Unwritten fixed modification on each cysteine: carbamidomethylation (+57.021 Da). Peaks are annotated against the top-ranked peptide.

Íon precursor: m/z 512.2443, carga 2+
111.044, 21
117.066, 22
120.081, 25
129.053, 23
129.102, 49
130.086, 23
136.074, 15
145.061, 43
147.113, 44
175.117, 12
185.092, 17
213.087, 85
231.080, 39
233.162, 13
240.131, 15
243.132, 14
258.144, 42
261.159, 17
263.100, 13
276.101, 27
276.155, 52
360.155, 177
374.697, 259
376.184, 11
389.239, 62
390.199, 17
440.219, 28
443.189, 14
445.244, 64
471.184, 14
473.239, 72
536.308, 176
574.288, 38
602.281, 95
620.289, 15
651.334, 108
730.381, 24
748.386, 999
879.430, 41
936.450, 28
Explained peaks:
mz,ion
117.066,a2
120.081,Imm-F
129.102,y1-H2O
130.086,y1-NH3
145.061,b2
147.113,y1
185.092,internal-PD-CO
213.087,internal-PD
243.132,internal-LE
258.144,y2-H2O
261.159,internal-FL
276.101,b3
276.155,y2
360.155,internal-PDF
374.697,y6^2
376.184,internal-DFL
389.239,y3
390.199,internal-FLE
440.219,y7^2
473.239,internal-PDFL
536.308,y4
602.281,internal-PDFLE
651.334,y5
730.381,y6-H2O
748.386,y6
879.430,y7
936.450,y8
Candidate peptides:
1. SGMPDFLEK - 0.99
Formula: C45H70N10O15S
Monoisotopic mass: 1022.4743 Da
Explained intensity: 90%
Bonds covered: 8 of 8
Species: Homo sapiens
Observed mass: 1022.474 Da

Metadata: Species of origin: Homo sapiens. Fragmentation: HCD.